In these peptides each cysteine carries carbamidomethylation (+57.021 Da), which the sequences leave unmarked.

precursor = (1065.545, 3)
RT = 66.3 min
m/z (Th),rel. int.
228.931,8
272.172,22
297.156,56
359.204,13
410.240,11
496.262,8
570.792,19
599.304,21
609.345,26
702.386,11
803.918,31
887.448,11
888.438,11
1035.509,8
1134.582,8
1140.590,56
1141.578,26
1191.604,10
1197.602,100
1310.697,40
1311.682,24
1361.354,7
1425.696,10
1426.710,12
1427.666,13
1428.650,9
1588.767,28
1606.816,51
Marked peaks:
272.172 → y2
359.204 → y3
496.262 → y4
609.345 → y5
887.448 → y7
1140.590 → y10
570.792 → y10²⁺
1197.602 → y11
599.304 → y11²⁺
1310.697 → y12
1606.816 → y15
803.918 → y15²⁺
702.386 → b6
888.438 → b8
1035.509 → b9
1134.582 → b10
1191.604 → b11
1425.696 → b13
1588.767 → b14
297.156 → int PAQ
410.240 → int PAQI
1426.710 → b13 13C
Plausible peptides:
- SKMELLDAFVGYAYPAQIGPGVYDIHSPR, fairly confident, 90%
Modifications: none; Chemical formula: C147H220N36O42S; Cleavages seen: 15 of 28; Taxon: Caulobacter vibrioides; Stretches of unproven order: S1-L6, D7-A8, Y12-A13, P15-Q17, P20-V22, Y23-D24, P28-R29

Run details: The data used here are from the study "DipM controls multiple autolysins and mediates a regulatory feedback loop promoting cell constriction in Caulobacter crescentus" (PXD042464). The sample material stems from Caulobacter vibrioides. Experimental condition: strain: NA1000 derivative; material: cells; extract: anti-FLAG co-immunoprecipitation after formaldehyde crosslinking. Protein digestion was performed with trypsin. Precursors were fragmented using HCD; instrument: Q Exactive Plus.